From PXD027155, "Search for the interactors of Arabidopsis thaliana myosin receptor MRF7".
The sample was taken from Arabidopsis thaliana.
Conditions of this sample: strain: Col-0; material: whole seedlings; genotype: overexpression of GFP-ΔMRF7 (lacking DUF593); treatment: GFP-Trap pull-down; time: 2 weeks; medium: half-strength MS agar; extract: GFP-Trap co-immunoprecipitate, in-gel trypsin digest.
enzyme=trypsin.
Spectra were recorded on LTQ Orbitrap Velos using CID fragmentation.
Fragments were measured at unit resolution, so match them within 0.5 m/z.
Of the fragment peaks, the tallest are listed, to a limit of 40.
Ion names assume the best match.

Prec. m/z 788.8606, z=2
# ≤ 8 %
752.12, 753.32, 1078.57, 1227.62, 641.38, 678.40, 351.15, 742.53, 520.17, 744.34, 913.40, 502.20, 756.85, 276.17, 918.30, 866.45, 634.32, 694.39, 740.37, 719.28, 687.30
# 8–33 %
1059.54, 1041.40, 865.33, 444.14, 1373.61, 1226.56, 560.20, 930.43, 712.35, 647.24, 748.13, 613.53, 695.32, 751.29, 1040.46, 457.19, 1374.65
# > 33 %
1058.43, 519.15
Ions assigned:
| m/z | ion |
|---|---|
| 351.15 | y3+ |
| 502.20 | y5-NH3+ |
| 519.15 | y5+ |
| 520.17 | y5+ isotope |
| 647.24 | y7+ |
| 694.39 | b7-H2O+ |
| 695.32 | b7-NH3+ |
| 712.35 | b7+ |
| 865.33 | y9+ |
| 866.45 | y9+ isotope |
| 913.40 | b9-NH3+ |
| 930.43 | b9+ |
| 1040.46 | b11-H2O+ |
| 1041.40 | b11-NH3+ |
| 1058.43 | b11+ |
| 1059.54 | b11+ isotope |
| 1078.57 | y12+ |
| 1226.56 | b13+ |
| 1227.62 | b13+ isotope |
| 1373.61 | b14+ |
| 1374.65 | b14+ isotope |
Proposed peptide: QQNQGGVAM(ox)GAPAFQG
Confidence: 90%
Modified residues: oxidation on M9 | Chemical formula: C65H101N21O23S | Share of listed intensity explained: 74% | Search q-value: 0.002 | Precursor neutral mass: 1575.707 Da | Peptide ends: one end was not made by the enzyme | Order not shown by the fragments: Q1-Q4, G5-V7, A8-M9, G10-A11, P12-A13, Q15-G16